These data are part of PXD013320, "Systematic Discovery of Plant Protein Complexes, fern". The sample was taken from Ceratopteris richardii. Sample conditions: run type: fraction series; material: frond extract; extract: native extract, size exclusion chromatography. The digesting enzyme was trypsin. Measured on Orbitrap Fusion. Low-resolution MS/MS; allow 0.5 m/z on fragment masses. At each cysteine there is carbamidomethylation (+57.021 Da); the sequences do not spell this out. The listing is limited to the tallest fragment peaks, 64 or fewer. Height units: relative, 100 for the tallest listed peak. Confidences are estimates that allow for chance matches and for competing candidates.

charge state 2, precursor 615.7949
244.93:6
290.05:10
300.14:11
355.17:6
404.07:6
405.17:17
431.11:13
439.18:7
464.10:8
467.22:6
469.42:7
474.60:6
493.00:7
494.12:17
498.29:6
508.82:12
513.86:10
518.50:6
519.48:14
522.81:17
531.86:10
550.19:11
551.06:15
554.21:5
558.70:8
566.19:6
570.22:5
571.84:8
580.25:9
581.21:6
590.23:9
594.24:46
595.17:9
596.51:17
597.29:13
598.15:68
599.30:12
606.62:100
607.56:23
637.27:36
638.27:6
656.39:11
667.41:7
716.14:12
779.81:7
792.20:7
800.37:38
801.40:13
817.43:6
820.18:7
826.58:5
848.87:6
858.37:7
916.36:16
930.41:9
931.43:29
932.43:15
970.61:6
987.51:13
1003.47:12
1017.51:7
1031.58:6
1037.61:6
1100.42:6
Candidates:
1. GEIMYSFLDR 0.99
Modifications: none
Error: +0.2 ppm
Explained intensity: 43%
Cleavages seen: 6 of 9
Protein's organism: Ceratopteris richardii
Measured neutral mass: 1229.575 Da
Order not shown by the fragments: G1-E2, F7-L8, D9-R10
Peak assignments:
y2 +DR: 290.05
y4 +FL: 550.19
y5 +S: 637.27
y6 +Y: 800.37
y7 +M: 931.43
y8(2+) +I: 522.81
b3 +GEI: 300.14
b4 +M: 431.11
b5 +Y: 594.24
y8-H2O(2+): 513.86
a5: 566.19
prec-H2O(2+): 606.62
b5 M+1: 595.17
y5 M+1: 638.27
y6 M+1: 801.40
y7 M+1: 932.43